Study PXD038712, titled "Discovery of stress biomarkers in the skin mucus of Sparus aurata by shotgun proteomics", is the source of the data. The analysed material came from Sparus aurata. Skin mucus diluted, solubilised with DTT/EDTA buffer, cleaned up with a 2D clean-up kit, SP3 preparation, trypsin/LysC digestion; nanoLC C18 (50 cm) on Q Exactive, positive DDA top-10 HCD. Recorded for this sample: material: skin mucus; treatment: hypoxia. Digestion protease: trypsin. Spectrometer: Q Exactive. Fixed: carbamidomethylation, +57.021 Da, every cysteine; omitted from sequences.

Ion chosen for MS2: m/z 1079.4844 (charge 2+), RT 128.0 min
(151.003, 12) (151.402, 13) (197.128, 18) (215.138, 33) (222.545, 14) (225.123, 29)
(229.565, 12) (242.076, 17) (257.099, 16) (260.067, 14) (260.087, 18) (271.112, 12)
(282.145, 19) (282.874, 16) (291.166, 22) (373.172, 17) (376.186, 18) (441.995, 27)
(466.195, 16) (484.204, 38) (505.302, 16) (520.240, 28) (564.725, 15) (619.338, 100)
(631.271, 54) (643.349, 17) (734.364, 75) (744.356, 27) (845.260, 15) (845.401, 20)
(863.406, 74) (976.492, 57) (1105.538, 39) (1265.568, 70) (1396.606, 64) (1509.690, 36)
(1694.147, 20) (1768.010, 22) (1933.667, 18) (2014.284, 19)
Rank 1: EIGSDFLMCEIEN[+0.9840]GGTLGSK
Probability correct: 99%
PTMs: deamidation on N13
Theoretical neutral mass: 2156.9606 Da
Precursor mass error: -2.9 ppm
Observed mass: 2156.954 Da
Peak annotations: a2 = 215.138 | b2-H2O = 225.123 | GSD-H2O internal = 242.076 | GSD internal = 260.087 | b3-H2O = 282.145 | y3 = 291.166 | IGSD internal = 373.172 | DFL internal = 376.186 | b5-H2O = 484.204 | y5 = 505.302 | y7 = 619.338 | b6-H2O = 631.271 | y8 = 734.364 | b7-H2O = 744.356 | y9-H2O = 845.401 | y9 = 863.406 | y10 = 976.492 | y11 = 1105.538 | y12 = 1265.568 | y13 = 1396.606 | y14 = 1509.690